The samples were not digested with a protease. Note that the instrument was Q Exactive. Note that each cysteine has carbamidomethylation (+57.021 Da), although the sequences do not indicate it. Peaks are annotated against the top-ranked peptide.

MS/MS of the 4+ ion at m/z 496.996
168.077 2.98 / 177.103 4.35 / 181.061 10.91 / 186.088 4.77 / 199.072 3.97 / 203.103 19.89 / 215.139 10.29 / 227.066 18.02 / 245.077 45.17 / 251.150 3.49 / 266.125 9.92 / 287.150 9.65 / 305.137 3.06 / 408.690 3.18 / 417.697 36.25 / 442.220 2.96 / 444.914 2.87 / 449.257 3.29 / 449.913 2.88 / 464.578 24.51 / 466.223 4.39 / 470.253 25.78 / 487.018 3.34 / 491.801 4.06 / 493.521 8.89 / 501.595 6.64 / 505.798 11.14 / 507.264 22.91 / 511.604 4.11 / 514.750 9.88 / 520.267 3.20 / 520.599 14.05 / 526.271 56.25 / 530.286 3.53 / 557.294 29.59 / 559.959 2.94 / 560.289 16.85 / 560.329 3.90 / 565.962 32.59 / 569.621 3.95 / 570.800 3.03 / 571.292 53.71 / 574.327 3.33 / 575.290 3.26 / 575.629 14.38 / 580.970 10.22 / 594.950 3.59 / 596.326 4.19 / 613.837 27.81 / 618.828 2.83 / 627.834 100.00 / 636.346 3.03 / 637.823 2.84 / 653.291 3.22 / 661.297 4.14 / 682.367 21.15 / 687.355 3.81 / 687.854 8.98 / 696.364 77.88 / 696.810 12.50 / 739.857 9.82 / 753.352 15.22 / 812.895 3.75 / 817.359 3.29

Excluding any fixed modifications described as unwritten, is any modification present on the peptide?
No, nothing to report.

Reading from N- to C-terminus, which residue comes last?
D, that is, aspartate.

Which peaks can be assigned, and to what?
int(QG) = 186.088; b2-H2O = 227.066; b2 = 245.077; int(IH) = 251.150; int(HQ) = 266.125; b6-H2O 2+ = 408.690; b6 2+ = 417.697; b11 3+ = 464.578; b7 2+ = 466.223; b12 3+ = 507.264; b8 2+ = 514.750; b13 3+ = 526.271; b9 2+ = 571.292; b14 3+ = 575.290; y14 3+ = 580.970; b10-H2O 2+ = 618.828; b10 2+ = 627.834; b11-H2O 2+ = 687.355; b11-NH3 2+ = 687.854; b11 2+ = 696.364; b6-NH3 = 817.359

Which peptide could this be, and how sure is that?
EDRRYNPPIIHQGFQD [secure]